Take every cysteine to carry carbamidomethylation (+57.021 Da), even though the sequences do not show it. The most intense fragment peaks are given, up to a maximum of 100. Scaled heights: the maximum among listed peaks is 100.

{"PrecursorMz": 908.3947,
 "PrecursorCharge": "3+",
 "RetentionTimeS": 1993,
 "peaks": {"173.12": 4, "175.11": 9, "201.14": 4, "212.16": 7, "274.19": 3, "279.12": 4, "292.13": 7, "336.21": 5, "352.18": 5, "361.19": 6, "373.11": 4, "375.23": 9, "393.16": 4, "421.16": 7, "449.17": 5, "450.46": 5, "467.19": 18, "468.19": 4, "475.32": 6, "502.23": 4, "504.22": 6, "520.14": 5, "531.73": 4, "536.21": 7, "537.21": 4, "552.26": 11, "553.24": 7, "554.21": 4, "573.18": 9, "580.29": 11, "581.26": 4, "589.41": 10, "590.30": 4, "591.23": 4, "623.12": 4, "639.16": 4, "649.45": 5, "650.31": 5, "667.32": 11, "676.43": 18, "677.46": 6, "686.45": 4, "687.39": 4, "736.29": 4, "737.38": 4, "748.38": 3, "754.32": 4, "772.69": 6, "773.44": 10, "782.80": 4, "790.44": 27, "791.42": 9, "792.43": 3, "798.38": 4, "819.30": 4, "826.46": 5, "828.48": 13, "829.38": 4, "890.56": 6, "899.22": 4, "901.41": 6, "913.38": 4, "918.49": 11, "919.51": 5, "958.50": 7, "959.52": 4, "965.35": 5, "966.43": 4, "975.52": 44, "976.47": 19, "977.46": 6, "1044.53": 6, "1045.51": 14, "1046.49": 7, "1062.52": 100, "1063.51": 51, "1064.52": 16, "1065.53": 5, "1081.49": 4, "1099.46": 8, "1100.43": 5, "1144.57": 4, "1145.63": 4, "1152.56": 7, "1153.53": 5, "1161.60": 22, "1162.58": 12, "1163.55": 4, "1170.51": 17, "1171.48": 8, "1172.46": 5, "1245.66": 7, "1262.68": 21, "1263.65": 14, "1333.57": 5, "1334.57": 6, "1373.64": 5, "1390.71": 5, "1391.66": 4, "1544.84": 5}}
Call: MGYDISMDGEAYQTVSGQNSNNSVR
Match confidence: 0.99
Elemental formula: C110H171N33O44S2; Bond coverage: 21 of 24; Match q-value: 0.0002; Residues the ladder does not order: M1-Y3, G9-E10
Peak labels:
  175.11 y(1)+ +R
  274.19 y(2)+ +V
  361.19 y(3)+ +S
  475.32 y(4)+ +N
  589.41 y(5)+ +N
  676.43 y(6)+ +S
  790.44 y(7)+ +N
  918.49 y(8)+ +Q
  975.52 y(9)+ +G
  1062.52 y(10)+ +S
  1161.60 y(11)+ +V
  1262.68 y(12)+ +T
  1390.71 y(13)+ +Q
  352.18 b(3)+ +MGY
  467.19 b(4)+ +D
  580.29 b(5)+ +I
  667.32 b(6)+ +S
  798.38 b(7)+ +M
  913.38 b(8)+ +D
  1099.46 b(10)+ +GE
  1170.51 b(11)+ +A
  1333.57 b(12)+ +Y
  773.44 y(7)-NH3+
  901.41 y(8)-NH3+
  1044.53 y(10)-H2O+
  1045.51 y(10)-NH3+
  1144.57 y(11)-NH3+
  1245.66 y(12)-NH3+
  449.17 b(4)-H2O+
  1081.49 b(10)-H2O+
  1152.56 b(11)-H2O+
  552.26 a(5)+
  468.19 b(4)+ isotope
  581.26 b(5)+ isotope
  590.30 y(5)+ isotope
  677.46 y(6)+ isotope
  791.42 y(7)+ isotope
  919.51 y(8)+ isotope
  976.47 y(9)+ isotope
  1046.49 y(10)-NH3+ isotope
  1063.51 y(10)+ isotope
  1100.43 b(10)+ isotope
  1153.53 b(11)-H2O+ isotope
  1162.58 y(11)+ isotope
  1171.48 b(11)+ isotope
  1263.65 y(12)+ isotope
  1391.66 y(13)+ isotope

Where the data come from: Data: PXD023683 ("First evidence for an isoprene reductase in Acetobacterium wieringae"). Sample conditions: organism: enrichment culture (Acetobacterium wieringae and Comamonas sp.); material: cells; medium: H2/bicarbonate minimal medium; treatment: isoprene; time: 10 days. The peptides result from digestion with trypsin. Spectra from Orbitrap Fusion Lumos, fragmentation method HCD. Low-resolution MS/MS; allow 0.5 m/z on fragment masses.